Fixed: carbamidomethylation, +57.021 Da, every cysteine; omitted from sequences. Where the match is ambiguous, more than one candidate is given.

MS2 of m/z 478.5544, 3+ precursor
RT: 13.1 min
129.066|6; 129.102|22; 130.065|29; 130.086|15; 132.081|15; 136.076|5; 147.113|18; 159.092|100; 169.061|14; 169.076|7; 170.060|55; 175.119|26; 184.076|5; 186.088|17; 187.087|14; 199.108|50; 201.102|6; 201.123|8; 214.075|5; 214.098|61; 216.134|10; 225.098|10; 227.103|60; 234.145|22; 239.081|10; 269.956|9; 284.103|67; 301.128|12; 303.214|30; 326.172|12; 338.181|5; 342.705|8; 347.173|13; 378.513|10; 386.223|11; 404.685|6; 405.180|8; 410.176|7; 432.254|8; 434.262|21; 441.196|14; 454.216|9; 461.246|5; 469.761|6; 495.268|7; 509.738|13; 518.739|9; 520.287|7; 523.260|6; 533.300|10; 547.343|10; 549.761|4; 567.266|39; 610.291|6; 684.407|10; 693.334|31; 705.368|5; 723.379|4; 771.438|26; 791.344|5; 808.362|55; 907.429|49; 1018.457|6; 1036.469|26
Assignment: WNPEVDCTEKR
Chance of being right: 0.99
Precursor error: +0.6 ppm; Share of listed intensity explained: 56%; Bonds covered: 9 of 10; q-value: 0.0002
Annotation:
159.092: imm. W
175.119: y(1)
199.108: internal-PE-CO
227.103: internal-PE
284.103: b(2)-NH3
301.128: b(2)
303.214: y(2)
326.172: internal-PEV
347.173: y(5)^2
378.513: y(9)^3
404.685: y(6)^2
432.254: y(3)
441.196: internal-PEVD
454.216: y(7)^2
509.738: y(8)-H2O^2
518.739: y(8)^2
533.300: y(4)
567.266: y(9)^2
693.334: y(5)
791.344: y(6)-NH3
808.362: y(6)
907.429: y(7)
1018.457: y(8)-H2O
1036.469: y(8)

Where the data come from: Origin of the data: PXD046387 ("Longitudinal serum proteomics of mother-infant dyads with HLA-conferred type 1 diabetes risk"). The sample derives from Homo sapiens. Sample details: material: serum; clinical group: HLA-conferred type 1 diabetes risk; time: time of delivery. Digestion protease: trypsin. The fragmentation method was HCD, and the measurements were made on Q Exactive HF.